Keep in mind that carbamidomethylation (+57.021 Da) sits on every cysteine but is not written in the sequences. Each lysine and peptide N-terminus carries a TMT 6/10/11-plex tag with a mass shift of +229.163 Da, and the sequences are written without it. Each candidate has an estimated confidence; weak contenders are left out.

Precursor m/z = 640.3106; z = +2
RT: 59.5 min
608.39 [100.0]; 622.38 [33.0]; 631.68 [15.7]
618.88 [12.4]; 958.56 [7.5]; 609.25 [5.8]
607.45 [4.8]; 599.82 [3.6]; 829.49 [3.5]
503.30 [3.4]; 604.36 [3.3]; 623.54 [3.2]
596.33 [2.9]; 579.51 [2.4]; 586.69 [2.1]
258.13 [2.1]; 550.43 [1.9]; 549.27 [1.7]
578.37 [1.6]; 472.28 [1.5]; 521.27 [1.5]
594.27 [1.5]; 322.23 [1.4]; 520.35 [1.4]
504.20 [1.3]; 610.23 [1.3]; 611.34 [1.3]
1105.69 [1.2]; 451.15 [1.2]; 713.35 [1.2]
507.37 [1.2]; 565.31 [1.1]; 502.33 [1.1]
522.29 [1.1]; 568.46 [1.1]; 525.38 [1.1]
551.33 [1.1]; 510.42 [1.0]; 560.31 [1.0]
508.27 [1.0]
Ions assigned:
- 322.23: y2 +M[Oxidation]R
- 829.49: b5
- 958.56: b6 +E
- 631.68: precursor-18^2+
Best match: LENNEEM[Oxidation]R - fairly confident
Modifications: oxidation on M7
Backbone bonds with an ion: 2 of 7
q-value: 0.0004
Source protein: Transforming growth factor beta receptor type 3 (Tgfbr3, O88393)
Organism: Mus musculus

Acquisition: Source species: Mus musculus. Sample details: strain: NIH3T3; material: cell lysate; extract: biotinylated 20(S)-hydroxycholesterol probe pulldown; method: TMT10plex labelling, real-time search. The digestion used trypsin. Precursors were fragmented using CID. The fragment scans are low resolution (about ±0.5 m/z).